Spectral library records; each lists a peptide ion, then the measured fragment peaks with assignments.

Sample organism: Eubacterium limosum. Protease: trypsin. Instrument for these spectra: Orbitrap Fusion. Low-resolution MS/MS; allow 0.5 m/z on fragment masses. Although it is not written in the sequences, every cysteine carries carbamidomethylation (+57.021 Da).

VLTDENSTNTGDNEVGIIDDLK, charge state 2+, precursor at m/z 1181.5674
490.39:27 <y(4)>, 603.55:51 <y(5)>, 604.47:17 <y(5) iso1>, 672.46:12 <b(6)>,
773.55:100 <y(7)>, 774.46:30 <y(7) iso1>, 825.45:9, 843.16:10,
872.62:31 <y(8)>, 873.56:21 <y(8) iso1>, 974.55:8 <b(9)>, 1001.78:12 <y(9)>,
1002.75:8 <y(9) iso1>, 1025.37:10 <y(19)++>, 1057.43:14, 1058.54:9,
1067.33:13, 1075.57:24 <b(10)>, 1076.64:19 <b(10) iso1>, 1115.61:20 <y(10) or b(11)-NH3>,
1116.70:18, 1133.70:9, 1146.89:9, 1155.60:30,
1163.94:31, 1164.83:46, 1172.85:16 <p-H2O++>, 1230.69:18 <y(11)>,
1247.65:15 <b(12)>, 1248.68:11 <b(12) iso1>, 1287.69:53 <y(12)>, 1288.64:27 <y(12) iso1>,
1289.67:8, 1388.84:30 <y(13)>, 1389.76:19 <y(13) iso1>, 1473.77:10 <b(14)-NH3>,
1485.86:8 <y(14)-NH3>, 1490.67:15 <b(14)>, 1491.72:12 <b(14) iso1>, 1502.76:31 <y(14)>,
1503.75:16 <y(14) iso1>, 1554.84:12, 1571.81:16 <b(15)-H2O>, 1572.74:33 <b(15)-NH3>,
1573.78:20 <b(15)-NH3 iso1>, 1589.81:29 <b(15)>, 1590.72:23 <b(15) iso1>, 1591.68:9,
1603.85:11 <y(15)>, 1604.98:14 <y(15) iso1>, 1690.87:17 <y(16)>, 1691.98:15 <y(16) iso1>,
1724.88:8, 1742.08:9, 1742.99:26 <b(17)-NH3>, 1743.97:14 <b(17)-NH3 iso1>,
1759.83:25 <b(17)>, 1760.86:22 <b(17) iso1>, 1804.99:17 <y(17)>, 1838.96:8,
1854.94:10 <b(18)-H2O>, 1856.02:15 <b(18)-NH3>, 1872.92:14 <b(18)>, 1873.94:12 <b(18) iso1>
ID confidence: 99%

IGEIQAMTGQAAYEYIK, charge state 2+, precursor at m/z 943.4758
552.33:14 <y(4)>, 715.33:12 <y(5)>, 748.69:10, 780.04:10,
786.38:25 <y(6)>, 791.68:12, 798.12:11, 804.28:10,
830.60:12, 834.46:9, 837.59:9, 857.47:14 <y(7)>,
858.41:11, 868.56:11, 873.62:45, 874.43:42,
880.23:12, 885.21:9, 890.23:9, 891.02:10,
891.96:21, 892.88:10, 899.76:11, 901.95:22,
902.89:11, 904.90:38, 905.98:12, 907.78:41,
908.72:100, 909.50:19, 913.09:24, 916.81:17,
917.82:22, 918.42:10, 921.16:14, 922.08:28,
925.23:16, 926.08:27, 932.27:22, 935.22:32,
970.35:14, 985.43:9 <y(8)>, 1042.55:41 <y(9)>, 1043.60:13 <y(9) iso1>,
1058.57:15, 1059.67:22, 1089.43:14, 1100.47:16 <b(11)>,
1101.87:15, 1103.13:11, 1104.14:12, 1143.47:49 <y(10)>,
1144.52:22 <y(10) iso1>, 1151.31:15, 1152.51:13, 1163.13:9,
1165.35:9, 1172.50:12, 1274.51:11 <y(11)>, 1275.64:17,
1334.61:10 <b(13)>, 1345.61:26 <y(12)>, 1346.62:16 <y(12) iso1>, 1473.64:13 <y(13)>
ID confidence: 99%

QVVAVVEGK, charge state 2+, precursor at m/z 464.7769
183.26:2, 204.17:1, 228.22:2, 310.19:2,
333.22:3 <y(3)>, 351.26:2, 358.24:1, 381.24:7 <b(4)-NH3>,
428.81:3, 429.54:21, 432.31:13 <y(4)>, 433.27:3 <y(4) iso1>,
436.80:1, 438.25:6, 439.05:1, 443.03:2,
445.85:2, 447.19:6, 448.55:2, 450.18:1,
452.40:2, 453.31:3, 456.04:100 <p-H2O++>, 456.96:3,
458.65:2, 480.32:12 <b(5)-NH3>, 481.29:3 <b(5)-NH3 iso1>, 531.32:4 <y(5)>,
532.18:2 <y(5) iso1>, 565.55:1, 573.46:2, 579.33:2,
602.53:2 <y(6)>, 603.38:2, 623.13:2, 701.46:4 <y(7)>,
702.60:2, 715.40:1
ID confidence: 99%

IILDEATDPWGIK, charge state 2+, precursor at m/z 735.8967
227.15:15 <b(2)>, 317.26:18 <y(3)>, 340.20:9 <b(3)>, 358.22:11 <y(6)++>,
455.31:13 <b(4)>, 471.23:15, 542.29:14, 556.32:7 <a(5)>,
566.36:6, 584.34:24 <b(5)>, 585.32:7 <b(5) iso1>, 600.33:89 <y(5)>,
601.28:28 <y(5) iso1>, 613.73:8 <y(11)-H2O++>, 614.43:9, 622.93:66 <y(11)++>,
625.22:6, 637.18:9, 643.17:7, 655.33:42 <b(6)>,
656.38:5 <b(6) iso1>, 678.35:8, 679.48:6, 683.39:11,
684.25:8, 700.11:34, 700.79:70, 708.99:7,
709.60:13, 710.46:7, 715.33:89 <y(6)>, 716.42:21 <y(6) iso1>,
717.27:5, 718.09:6, 724.19:8, 727.08:68 <p-H2O++>,
738.40:8 <b(7)-H2O>, 756.32:26 <b(7)>, 757.31:6 <b(7) iso1>, 816.37:94 <y(7)>,
817.44:40 <y(7) iso1>, 853.23:8 <b(8)-H2O>, 870.63:6, 871.34:58 <b(8)>,
872.31:22 <b(8) iso1>, 887.45:66 <y(8)>, 888.37:26 <y(8) iso1>, 899.89:25,
900.78:7, 903.66:16, 960.20:8, 998.43:6 <y(9)-H2O>,
1016.49:38 <y(9)>, 1017.47:21 <y(9) iso1>, 1131.45:61 <y(10)>, 1132.44:37 <y(10) iso1>,
1154.52:23 <b(10)>, 1155.63:7 <b(10) iso1>, 1211.50:6 <b(11)>, 1244.56:100 <y(11)>,
1245.52:72 <y(11) iso1>, 1307.50:6, 1324.60:41 <b(12)>, 1325.60:21 <b(12) iso1>
ID confidence: 99%

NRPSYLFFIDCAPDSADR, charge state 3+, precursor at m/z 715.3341
290.24:3 <y(2)>, 330.79:9 <y(6)++>, 361.31:3 <y(3)>, 446.30:4 <y(8)++>,
448.25:4 <y(4)>, 503.91:5 <y(9)++>, 504.84:3, 513.41:17 <b(8)++>,
556.14:3, 560.55:9 <y(10)++>, 561.57:4, 563.28:3 <y(5)>,
570.03:35 <b(9)++>, 627.59:19 <b(10)++>, 628.57:3, 630.93:4,
634.09:6 <y(11)++>, 642.35:4 <y(6)-H2O>, 660.38:70 <y(6)>, 661.31:23 <y(6) iso1>,
662.36:2, 670.22:3, 679.80:8, 684.92:2,
686.59:8, 688.51:4, 689.22:4, 689.99:2,
693.53:4, 694.84:3, 697.25:5, 697.97:11,
699.10:7, 700.43:3, 707.31:13 <y(12)++ or b(11)++>, 707.92:8,
729.12:4, 731.38:24 <y(7)>, 732.41:9 <y(7) iso1>, 733.62:5,
734.55:14, 743.15:100 <b(12)++>, 744.02:8, 791.83:3,
848.94:4 <b(14)++>, 849.95:3, 878.58:8 <b(7)>, 879.60:3 <b(7) iso1>,
891.44:12 <y(8)>, 892.59:8, 928.32:12 <b(16)++>, 985.71:7 <b(17)++>,
1006.45:25 <y(9)>, 1007.52:11, 1008.48:3, 1025.55:8 <b(8)>,
1026.63:4 <b(8) iso1>, 1119.63:4 <y(10)>, 1120.60:3, 1138.72:6 <b(9)>,
1139.71:3 <b(9) iso1>, 1253.75:3 <b(10)>, 1484.85:4 <b(12)>, 1485.86:3 <b(12) iso1>
ID confidence: 99%